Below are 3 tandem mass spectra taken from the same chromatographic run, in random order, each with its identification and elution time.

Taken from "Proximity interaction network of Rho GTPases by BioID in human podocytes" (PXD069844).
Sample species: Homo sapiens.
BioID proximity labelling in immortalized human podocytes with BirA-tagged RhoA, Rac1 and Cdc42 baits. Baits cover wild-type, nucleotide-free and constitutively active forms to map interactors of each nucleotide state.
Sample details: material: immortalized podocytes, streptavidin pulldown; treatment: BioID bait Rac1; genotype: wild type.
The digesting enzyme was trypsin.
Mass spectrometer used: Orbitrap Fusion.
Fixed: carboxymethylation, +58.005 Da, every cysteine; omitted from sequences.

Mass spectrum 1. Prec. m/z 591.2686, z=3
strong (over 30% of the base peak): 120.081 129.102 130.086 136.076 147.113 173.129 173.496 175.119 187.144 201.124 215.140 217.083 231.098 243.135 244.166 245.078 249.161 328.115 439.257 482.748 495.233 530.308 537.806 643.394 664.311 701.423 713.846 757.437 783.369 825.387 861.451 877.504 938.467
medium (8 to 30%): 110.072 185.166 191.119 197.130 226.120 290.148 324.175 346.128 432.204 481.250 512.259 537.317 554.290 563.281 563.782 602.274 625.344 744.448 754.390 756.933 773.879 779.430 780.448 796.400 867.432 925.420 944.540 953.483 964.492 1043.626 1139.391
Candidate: DETVSDCSPHIANIGR - 0.99
Explained peaks:
imm(H) 110.07
y1 175.12
a2 217.08
b2 245.08
b3-H2O 328.12
b3 346.13
y8++ 439.26
y5 530.31
y10++ 563.28
y10++ iso1 563.78
y6 643.39
y12++ 664.31
y13++ 713.85
y7 780.45
y8 877.50
Elution time: 83.3 minutes

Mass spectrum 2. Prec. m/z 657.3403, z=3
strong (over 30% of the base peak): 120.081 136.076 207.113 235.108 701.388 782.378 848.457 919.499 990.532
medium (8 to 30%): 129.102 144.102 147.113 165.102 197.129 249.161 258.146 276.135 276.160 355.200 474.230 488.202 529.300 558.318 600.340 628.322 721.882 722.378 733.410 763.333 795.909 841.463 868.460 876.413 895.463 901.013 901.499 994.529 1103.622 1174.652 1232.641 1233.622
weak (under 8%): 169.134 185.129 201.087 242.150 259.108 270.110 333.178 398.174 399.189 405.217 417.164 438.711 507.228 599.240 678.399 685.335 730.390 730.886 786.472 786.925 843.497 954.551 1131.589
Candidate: YAYIQVTHVIPFFDEK - 0.99
Explained peaks:
imm(F) 120.08
y1-H2O 129.10
imm(Y) 136.08
y1 147.11
a2 207.11
b2 235.11
y2-H2O 258.15
y2 276.16
b3 398.17
int(YIQ) 405.22
int(PFFD) 507.23
y12-NH3++ 721.88
y12-NH3++ iso1 722.38
y12++ 730.39
y12++ iso1 730.89
y6 782.38
y13++ 786.93
y14++ 868.46
y7 895.46
y8 994.53
y9 1131.59
y10 1232.64
Elution time: 129.7 minutes

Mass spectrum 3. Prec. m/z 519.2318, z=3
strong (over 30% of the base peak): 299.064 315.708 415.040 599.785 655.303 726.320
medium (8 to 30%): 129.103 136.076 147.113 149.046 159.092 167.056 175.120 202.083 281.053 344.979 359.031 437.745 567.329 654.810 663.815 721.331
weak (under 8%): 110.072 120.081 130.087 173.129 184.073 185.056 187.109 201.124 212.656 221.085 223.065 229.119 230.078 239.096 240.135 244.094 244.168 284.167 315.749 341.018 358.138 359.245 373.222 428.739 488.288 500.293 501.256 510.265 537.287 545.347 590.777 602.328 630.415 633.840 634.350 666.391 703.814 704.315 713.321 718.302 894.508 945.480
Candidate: NDQCYEDIRVSR - 0.99
Explained peaks:
imm(Y) 136.08
y1 175.12
a2 202.08
b2 230.08
y5++ 315.71
b3 358.14
y6++ 373.22
y7-H2O++ 428.74
y7++ 437.75
y4-NH3 500.29
y9-H2O++ 590.78
y9++ 599.79
y5 630.42
y10-H2O++ 654.81
y10-NH3++ 655.30
y10++ 663.82
y11++ 721.33
Elution time: 71.7 minutes